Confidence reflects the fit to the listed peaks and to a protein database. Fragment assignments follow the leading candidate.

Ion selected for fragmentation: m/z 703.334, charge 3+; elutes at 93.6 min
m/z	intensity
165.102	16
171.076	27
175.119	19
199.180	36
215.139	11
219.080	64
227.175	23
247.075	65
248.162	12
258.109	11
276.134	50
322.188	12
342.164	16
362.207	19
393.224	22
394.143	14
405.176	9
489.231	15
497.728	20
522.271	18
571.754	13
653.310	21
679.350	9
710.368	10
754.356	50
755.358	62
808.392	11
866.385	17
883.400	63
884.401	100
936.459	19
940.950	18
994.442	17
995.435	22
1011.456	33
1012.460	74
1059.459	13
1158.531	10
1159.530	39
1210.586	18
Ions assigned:
- y1 +R, 175.119
- y6, 679.350
- y7 +E, 808.392
- y8 +Q, 936.459
- b8, 1059.459
Peptide: YHDLEC[+57.0215]QLIQEFTGAQR [0.90]
PTMs: carbamidomethylation on C6 | Formula: C91H138N26O30S | Theoretical neutral mass: 2106.9793 Da | Bonds covered: 5 of 16 | Organism: Bos taurus | Residues whose order the peaks leave open: Y1-L8, F12-Q16
Looks chimeric with: DMFQETMEAFR [z=2] - b2 247.075, y2 322.188, y3 393.224, b3 394.143, y5 653.310, y6 754.356, y7 883.400, y8 1011.456, y9 1158.531

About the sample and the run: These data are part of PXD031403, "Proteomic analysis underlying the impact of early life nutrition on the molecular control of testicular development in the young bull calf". The sample was prepared from Bos taurus. Sample conditions: material: testes parenchyma. Protein cleavage by trypsin. Run on Q Exactive, fragmented with HCD.